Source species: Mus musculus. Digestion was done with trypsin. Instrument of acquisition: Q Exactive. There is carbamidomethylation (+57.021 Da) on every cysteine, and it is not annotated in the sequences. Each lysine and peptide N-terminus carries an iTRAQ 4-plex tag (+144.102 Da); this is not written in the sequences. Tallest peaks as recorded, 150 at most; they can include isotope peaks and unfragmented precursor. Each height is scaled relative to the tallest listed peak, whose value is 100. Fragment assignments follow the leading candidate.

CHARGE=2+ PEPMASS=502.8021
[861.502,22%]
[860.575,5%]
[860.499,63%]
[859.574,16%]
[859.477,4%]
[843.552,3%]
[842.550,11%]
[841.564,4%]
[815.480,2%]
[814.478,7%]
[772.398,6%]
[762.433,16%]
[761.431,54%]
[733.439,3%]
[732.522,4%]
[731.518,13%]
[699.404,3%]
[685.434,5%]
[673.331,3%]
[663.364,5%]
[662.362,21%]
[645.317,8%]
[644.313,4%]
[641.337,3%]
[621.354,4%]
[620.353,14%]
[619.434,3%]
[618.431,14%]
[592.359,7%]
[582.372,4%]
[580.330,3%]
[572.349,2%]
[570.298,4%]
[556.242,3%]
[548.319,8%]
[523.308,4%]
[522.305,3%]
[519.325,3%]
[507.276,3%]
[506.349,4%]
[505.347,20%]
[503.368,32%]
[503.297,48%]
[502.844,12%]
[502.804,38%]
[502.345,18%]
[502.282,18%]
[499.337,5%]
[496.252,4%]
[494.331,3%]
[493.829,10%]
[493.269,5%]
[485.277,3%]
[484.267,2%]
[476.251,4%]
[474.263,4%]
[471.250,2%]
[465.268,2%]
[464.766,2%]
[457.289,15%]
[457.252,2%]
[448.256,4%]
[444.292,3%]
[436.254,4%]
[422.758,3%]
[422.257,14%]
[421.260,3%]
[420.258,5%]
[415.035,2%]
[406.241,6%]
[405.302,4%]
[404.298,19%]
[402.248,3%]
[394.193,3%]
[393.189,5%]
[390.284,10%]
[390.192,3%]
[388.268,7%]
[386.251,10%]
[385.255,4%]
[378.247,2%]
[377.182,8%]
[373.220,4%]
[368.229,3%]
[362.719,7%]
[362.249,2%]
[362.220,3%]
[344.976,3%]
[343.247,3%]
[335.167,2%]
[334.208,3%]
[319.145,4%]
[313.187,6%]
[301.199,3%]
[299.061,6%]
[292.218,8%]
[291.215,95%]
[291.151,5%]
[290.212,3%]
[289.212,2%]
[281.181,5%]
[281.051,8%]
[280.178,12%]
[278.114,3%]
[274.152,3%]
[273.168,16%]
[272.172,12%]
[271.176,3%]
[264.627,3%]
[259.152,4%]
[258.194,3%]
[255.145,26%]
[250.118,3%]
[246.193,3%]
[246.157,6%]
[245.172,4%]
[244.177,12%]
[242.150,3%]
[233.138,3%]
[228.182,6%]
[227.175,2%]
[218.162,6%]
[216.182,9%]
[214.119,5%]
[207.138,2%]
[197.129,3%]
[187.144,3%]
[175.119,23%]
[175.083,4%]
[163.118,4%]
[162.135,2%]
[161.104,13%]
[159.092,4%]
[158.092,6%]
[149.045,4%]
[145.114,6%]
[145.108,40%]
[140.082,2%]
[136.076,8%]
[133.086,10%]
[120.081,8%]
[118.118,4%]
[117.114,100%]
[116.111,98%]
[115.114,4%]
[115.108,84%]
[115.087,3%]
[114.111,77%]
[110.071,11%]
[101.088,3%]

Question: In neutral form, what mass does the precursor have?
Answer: In daltons, 1003.590, from (m/z − 1.00728) × 2.

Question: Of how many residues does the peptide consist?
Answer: Peptide length = 7 residues.

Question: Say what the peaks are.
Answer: 175.12 y(1)+ +R, 272.17 y(2)+ +P, 385.26 y(3)+ +L, 548.32 y(4)+ +Y, 662.36 y(5)+ +N, 761.43 y(6)+ +V, 244.18 b(1)+ +V, 343.25 b(2)+ +V, 457.29 b(3)+ +N, 620.35 b(4)+ +Y, 733.44 b(5)+ +L, 158.09 y(1)-NH3+, 255.15 y(2)-NH3+, 368.23 y(3)-NH3+, 216.18 a(1)+, 592.36 a(4)+, 502.80 precursor++, 377.18 int. VNY, 136.08 immonium Y, 145.11 intact tag, 114.11 reporter ion, 115.11 reporter ion, 115.11 reporter ion, 116.11 reporter ion, 117.11 reporter ion, 118.12 reporter ion isotope, 621.35 b(4)+ isotope, 663.36 y(5)+ isotope, 762.43 y(6)+ isotope

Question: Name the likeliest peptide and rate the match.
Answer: VVNYLPR, probability 99%

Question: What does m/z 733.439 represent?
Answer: The peak at m/z 733.439 comes from b(5)+, that is, the first 5 residues (VVNYL), charge 1+.

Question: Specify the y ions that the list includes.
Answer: y1, y2, y3, y4, y5 and y6.

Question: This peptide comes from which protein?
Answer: Lipopolysaccharide-responsive and beige-like anchor protein (Lrba, Q9ESE1), residues 2169 to 2175.

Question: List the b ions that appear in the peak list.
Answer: b1, b2, b3, b4 and b5.